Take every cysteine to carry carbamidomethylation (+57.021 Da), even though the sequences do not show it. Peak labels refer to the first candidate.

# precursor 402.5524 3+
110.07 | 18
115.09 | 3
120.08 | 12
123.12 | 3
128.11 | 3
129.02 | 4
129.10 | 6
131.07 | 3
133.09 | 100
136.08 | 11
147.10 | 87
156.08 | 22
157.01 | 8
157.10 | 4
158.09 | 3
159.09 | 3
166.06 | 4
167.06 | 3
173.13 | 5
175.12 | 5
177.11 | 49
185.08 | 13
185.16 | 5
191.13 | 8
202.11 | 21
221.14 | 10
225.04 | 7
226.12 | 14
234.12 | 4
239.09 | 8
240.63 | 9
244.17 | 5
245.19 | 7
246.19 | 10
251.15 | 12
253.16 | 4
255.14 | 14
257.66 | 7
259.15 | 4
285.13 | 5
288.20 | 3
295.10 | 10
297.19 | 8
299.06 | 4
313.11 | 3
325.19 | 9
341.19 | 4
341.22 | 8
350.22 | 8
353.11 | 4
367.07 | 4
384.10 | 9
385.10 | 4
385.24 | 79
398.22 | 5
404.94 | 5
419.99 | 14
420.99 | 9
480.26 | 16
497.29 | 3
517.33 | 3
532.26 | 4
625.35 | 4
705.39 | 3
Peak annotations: 156.08: y1+, 255.14: y2+, 480.26: y4+, 240.63: y4++, 350.22: b3+, 497.29: b4+, 625.35: b5+, 185.16: a2+, 110.07: imm H, 120.08: imm F
Best candidate: VLHFQTPQVH
Assignment confidence: 80%
Other possibilities: something unlisted (confidence 20%)
Neutral mass: 1204.635 Da

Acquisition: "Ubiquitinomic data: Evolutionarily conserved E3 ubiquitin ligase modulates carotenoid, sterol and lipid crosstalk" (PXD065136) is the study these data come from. The sample comes from Phaffia rhodozyma. The sample: strain: CBS 6938; material: cells; time: 12 h culture; extract: K-ε-GG ubiquitin remnant peptide enrichment. The peptides result from digestion with trypsin. How were the spectra acquired? On Q Exactive HF-X, using HCD.